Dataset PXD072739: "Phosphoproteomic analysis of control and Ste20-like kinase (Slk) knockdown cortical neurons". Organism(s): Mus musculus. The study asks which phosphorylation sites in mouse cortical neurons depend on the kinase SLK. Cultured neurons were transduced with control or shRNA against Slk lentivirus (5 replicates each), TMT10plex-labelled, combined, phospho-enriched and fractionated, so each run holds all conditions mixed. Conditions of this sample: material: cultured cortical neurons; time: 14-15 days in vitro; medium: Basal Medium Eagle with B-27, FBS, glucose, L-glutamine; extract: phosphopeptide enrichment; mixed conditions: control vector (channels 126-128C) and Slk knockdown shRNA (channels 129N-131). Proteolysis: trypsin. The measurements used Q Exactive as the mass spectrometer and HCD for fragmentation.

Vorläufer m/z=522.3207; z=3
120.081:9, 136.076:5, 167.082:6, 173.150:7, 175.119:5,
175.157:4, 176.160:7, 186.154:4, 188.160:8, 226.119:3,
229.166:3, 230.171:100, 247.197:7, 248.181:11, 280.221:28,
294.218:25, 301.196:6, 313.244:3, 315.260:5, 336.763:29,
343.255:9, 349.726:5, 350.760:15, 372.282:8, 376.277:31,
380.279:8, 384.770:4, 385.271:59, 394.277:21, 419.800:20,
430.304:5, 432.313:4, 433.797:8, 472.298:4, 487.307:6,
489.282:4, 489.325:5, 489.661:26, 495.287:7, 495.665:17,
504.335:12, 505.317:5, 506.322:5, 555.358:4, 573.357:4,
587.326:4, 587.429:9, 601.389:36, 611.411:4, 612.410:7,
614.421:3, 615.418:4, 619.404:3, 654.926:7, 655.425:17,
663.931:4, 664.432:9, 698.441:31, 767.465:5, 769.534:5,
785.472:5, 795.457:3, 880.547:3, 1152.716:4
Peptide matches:
#1 (tmt)-K(tmt)LS(ph)PPQK(tmt)	99%
Formula: C60[13C]12H125N13[15N]3O19P; Matched intensity: 52%; Bond coverage: 6 of 6; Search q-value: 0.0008; Source protein: Protein phosphatase 1 regulatory subunit 14C (Ppp1r14c, Q8R4S0); Position in protein: 155-161; Species: Mus musculus; Residues whose order the peaks leave open: none
Marked peaks: 376.277 -> y1, 504.335 -> y2, 601.389 -> y3, 301.196 -> y3²⁺, 698.441 -> y4, 349.726 -> y4²⁺, 587.429 -> b1, 294.218 -> b1²⁺, 350.760 -> b2²⁺, 487.307 -> y2-NH3, 767.465 -> y5-H3PO4, 880.547 -> y6-H3PO4, 769.534 -> b3-H3PO4, 385.271 -> b3-H3PO4²⁺, 433.797 -> b4-H3PO4²⁺, 489.661 -> prec-H3PO4³⁺, 230.171 -> cleaved tag